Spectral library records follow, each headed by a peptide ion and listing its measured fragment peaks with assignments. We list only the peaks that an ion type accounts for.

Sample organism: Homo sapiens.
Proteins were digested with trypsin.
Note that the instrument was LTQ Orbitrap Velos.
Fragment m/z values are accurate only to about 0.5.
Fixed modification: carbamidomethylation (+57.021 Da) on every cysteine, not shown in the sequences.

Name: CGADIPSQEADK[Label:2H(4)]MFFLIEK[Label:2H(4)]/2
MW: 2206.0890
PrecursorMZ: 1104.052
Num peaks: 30
386.12 3 b4-H2O
393.28 3 y3
404.11 9 b4
489.15 8 a5 or y4-NH3
499.13 3 b5-H2O
506.26 4 y4
517.15 9 b5
653.40 4 y5
800.41 6 y6
846.07 75 y14 2+
902.55 100 y15 2+
931.50 5 y7
1063.51 23 y8
1064.52 12 y8 13C
1144.35 6 b11
1145.38 4 b11 13C
1178.51 4 y9
1249.54 6 y10
1250.52 5 y10 13C
1378.58 6 y11
1379.62 5 y11 13C
1554.52 3 b14
1555.49 3 b14 13C
1672.80 3 y14-H2O
1690.68 64 y14
1691.70 55 y14 13C
1701.55 3 b15
1803.73 4 y15
1927.75 4 b17
1928.73 3 b17 13C
Est. probability: 99%

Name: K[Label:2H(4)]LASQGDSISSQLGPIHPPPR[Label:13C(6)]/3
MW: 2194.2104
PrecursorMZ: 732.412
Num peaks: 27
305.24 5 y5 2+
375.24 8 y3
472.31 86 y4
473.29 13 y4 13C
495.40 12 y9 2+
532.37 6 b5
609.38 18 y5
646.51 12 y12 2+
704.46 29 b7 or y6-H2O
722.69 34 y6
819.49 28 y7
820.46 9 y7 13C
832.55 23 y16 2+
862.63 100 b17 2+
876.48 45 y8
877.48 16 y8 13C
904.50 12 b9
940.08 28 y18 2+
975.65 59 y19 2+
989.53 15 y9
990.55 10 y9 13C
1032.17 50 y20 2+
1206.56 6 b12
1319.62 7 b13
1320.58 5 b13 13C
1376.67 6 b14
1377.69 4 b14 13C
Est. probability: 99%

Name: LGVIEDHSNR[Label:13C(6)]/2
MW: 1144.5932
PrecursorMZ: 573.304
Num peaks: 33
171.06 2 b2
181.13 2 y1
270.11 24 b3
295.13 5 y2
317.68 3 y5 2+
355.21 13 a4
382.17 27 y3
429.77 8 y7-H2O 2+
438.73 73 y7 2+
484.27 7 a5
488.25 49 y8 2+
507.83 8 y9-H2O 2+
512.26 8 b5
516.79 64 y9 2+
519.22 46 y4
564.08 75 prec-H2O 2+
616.22 2 y5-H2O
627.26 9 b6
628.24 2 b6 13C
634.24 48 y5
635.23 7 y5 13C
736.31 3 a7
745.25 7 y6-H2O
763.25 100 y6
851.30 5 b8
858.29 2 y7-H2O
859.26 3 y7-NH3
876.31 45 y7
877.31 11 y7 13C
965.33 5 b9
966.34 2 b9 13C
975.39 3 y8
1032.38 2 y9
Est. probability: 99%

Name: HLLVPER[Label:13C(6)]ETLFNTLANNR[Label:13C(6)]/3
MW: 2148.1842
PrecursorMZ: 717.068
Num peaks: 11
223.16 2 a2
251.07 6 b2
346.14 9 b3-H2O
364.15 3 b3
585.64 15 y10 2+
657.36 9 b17 3+
844.00 35 y14 2+
893.54 25 y15 2+
928.23 12 b16 2+
950.09 100 y16 2+
1006.66 18 y17 2+
Est. probability: 99%

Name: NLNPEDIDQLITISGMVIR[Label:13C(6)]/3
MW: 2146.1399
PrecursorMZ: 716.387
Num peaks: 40
211.03 3 b2-NH3
228.07 8 b2
294.17 9 y2
342.12 9 b3
393.22 9 y3
439.18 5 b4
456.11 11 b8 2+
524.26 17 y4
576.80 25 b10 2+
581.29 100 y5
582.28 16 y5 13C
633.41 25 b11 2+
668.31 87 y6
683.62 24 b12 2+
731.46 62 b13-H2O 2+
775.38 11 b14-H2O 2+ or b14-NH3 2+
781.32 27 y7
782.40 10 y7 13C
784.02 72 b14 2+
796.27 11 b7
803.40 16 b15-H2O 2+
877.96 21 b16 2+
882.42 51 y8
883.45 22 y8 13C
894.59 15 y16-H2O 2+
903.54 42 y16 2+
927.57 36 b17 2+
951.69 16 y17-H2O 2+
960.61 33 y17 2+
984.16 23 b18 2+
995.51 10 y9
996.42 7 y9 13C
1039.41 11 b9
1040.34 6 b9 13C
1152.40 17 b10
1153.40 11 b10 13C
1265.47 15 b11
1266.47 8 b11 13C
1348.56 9 b12-H2O
1349.49 7 b12-H2O 13C
Est. probability: 99%

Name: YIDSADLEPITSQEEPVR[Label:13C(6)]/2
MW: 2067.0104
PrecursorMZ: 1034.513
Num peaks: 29
377.14 3 y3
506.29 2 y4
635.25 2 y5
647.22 3 b6-H2O
665.22 5 b6
760.23 3 b7-H2O
763.24 4 y6
778.25 6 b7
850.28 7 y7
889.27 9 b8-H2O
907.28 22 b8
908.29 4 b8 13C
951.37 11 y8
1117.45 4 b10
1161.43 100 y10
1162.44 19 y10 13C
1218.39 3 b11
1272.49 2 y11-H2O
1287.46 3 b12-H2O
1288.44 6 b12-NH3
1289.45 6 b12-NH3 13C
1290.45 26 y11
1291.42 6 y11 13C
1403.50 7 y12
1404.57 2 y12 13C
1518.52 8 y13
1519.54 2 y13 13C
1691.47 4 b15
1692.51 2 b15 13C
Est. probability: 99%